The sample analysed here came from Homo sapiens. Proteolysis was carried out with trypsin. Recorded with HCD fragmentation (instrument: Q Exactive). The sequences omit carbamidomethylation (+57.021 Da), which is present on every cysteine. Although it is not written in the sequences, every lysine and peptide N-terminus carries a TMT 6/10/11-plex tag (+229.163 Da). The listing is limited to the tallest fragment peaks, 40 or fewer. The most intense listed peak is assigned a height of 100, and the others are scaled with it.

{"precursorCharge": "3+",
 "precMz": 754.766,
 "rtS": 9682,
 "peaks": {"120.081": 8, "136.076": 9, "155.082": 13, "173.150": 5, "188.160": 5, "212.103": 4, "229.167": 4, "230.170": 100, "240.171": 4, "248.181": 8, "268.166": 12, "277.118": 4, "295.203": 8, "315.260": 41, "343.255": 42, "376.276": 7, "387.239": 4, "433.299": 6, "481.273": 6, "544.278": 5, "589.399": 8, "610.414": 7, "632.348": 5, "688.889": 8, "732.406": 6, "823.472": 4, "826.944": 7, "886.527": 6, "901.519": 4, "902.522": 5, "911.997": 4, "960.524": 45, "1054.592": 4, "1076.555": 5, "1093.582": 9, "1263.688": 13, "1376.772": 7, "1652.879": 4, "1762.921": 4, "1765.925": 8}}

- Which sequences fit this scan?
  - IPGIFELGISSQSDRGK 99%

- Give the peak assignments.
  120.081	Imm-F
155.082	PG internal
230.170	tag ion
268.166	PGI internal
277.118	FE internal
295.203	y_3^2+
315.260	a_1
343.255	b_1
376.276	y_1
433.299	y_2
544.278	PGIFE internal
589.399	y_3
610.414	b_4
632.348	y_10^2+
688.889	y_11^2+
826.944	y_13^2+
886.527	b_6
911.997	y_15^2+
960.524	y_16^2+
1076.555	y_8-NH3
1093.582	y_8
1263.688	y_10
1376.772	y_11
1652.879	y_13

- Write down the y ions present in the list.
  y1, y2, y3, y8, y10, y11, y13, y15 and y16.

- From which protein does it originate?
  Complement component C8 beta chain (C8B, P07358), residues 260 to 276.

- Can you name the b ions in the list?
  b1, b4 and b6.